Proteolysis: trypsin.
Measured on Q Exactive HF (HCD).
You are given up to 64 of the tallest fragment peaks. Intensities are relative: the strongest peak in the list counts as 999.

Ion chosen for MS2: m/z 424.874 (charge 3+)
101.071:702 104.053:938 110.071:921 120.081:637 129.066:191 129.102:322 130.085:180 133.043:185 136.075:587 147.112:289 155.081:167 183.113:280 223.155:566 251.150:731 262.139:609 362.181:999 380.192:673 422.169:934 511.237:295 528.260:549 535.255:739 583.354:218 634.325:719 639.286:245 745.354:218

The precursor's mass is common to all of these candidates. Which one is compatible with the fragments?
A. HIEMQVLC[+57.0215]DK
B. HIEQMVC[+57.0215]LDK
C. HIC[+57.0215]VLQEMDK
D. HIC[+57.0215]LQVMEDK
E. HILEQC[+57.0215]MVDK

A: HIEMQVLC[+57.0215]DK.

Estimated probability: 99%
Fragment ions:
101.071 → Imm-Q
104.053 → Imm-M
110.071 → Imm-H
129.102 → y1-H2O
130.085 → y1-NH3
133.043 → Imm-C(cam)
147.112 → y1
223.155 → a2
251.150 → b2
262.139 → y2
362.181 → b3-H2O
380.192 → b3
422.169 → y3
511.237 → b4
535.255 → y4
634.325 → y5
639.286 → b5
745.354 → y6-NH3